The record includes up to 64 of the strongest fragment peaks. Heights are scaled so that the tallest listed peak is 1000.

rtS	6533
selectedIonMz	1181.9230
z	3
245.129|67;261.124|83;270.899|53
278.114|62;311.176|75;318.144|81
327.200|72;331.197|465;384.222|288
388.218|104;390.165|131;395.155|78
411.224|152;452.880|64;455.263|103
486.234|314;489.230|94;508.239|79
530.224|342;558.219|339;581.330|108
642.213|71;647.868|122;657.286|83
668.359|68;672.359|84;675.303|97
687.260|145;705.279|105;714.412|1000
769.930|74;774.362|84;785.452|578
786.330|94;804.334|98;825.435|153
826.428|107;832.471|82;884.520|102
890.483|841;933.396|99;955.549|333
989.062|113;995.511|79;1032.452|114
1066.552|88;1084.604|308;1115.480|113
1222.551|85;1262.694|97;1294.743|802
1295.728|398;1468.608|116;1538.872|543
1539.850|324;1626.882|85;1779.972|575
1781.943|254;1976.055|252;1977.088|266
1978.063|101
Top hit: EEGPYEVEVTYDGVPVPGSPFPLEAVAPTK(cm)PSK (0.35)
Precursor neutral mass: 3542.747 Da
Explained peaks:
  318.144 internal GPY
  331.197 y3
  390.165 internal PYE
  395.155 b4-H2O
  411.224 internal PLEA
  486.234 internal PGSPF
  558.219 b5-H2O
  581.330 internal PLEAVA
  687.260 b6-H2O
  705.279 b6
  786.330 b7-H2O
  804.334 b7
  933.396 b8
  989.062 y19++
  1032.452 b9
  1115.480 b10-H2O
  1295.728 y12
  1468.608 b13
  1539.850 y14
  1626.882 y15
  1977.088 y19

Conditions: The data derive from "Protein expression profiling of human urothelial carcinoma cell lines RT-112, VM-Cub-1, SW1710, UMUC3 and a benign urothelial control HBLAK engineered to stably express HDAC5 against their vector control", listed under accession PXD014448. The material is from Homo sapiens. Sample conditions: strain: UM-UC-3; material: cultured cells; genotype: HDAC5 overexpression (lentiviral); health: urothelial carcinoma; medium: DMEM GlutaMAX with 10% fetal calf serum. Protein digestion was performed with trypsin. MS instrument: Q Exactive | fragmentation: HCD.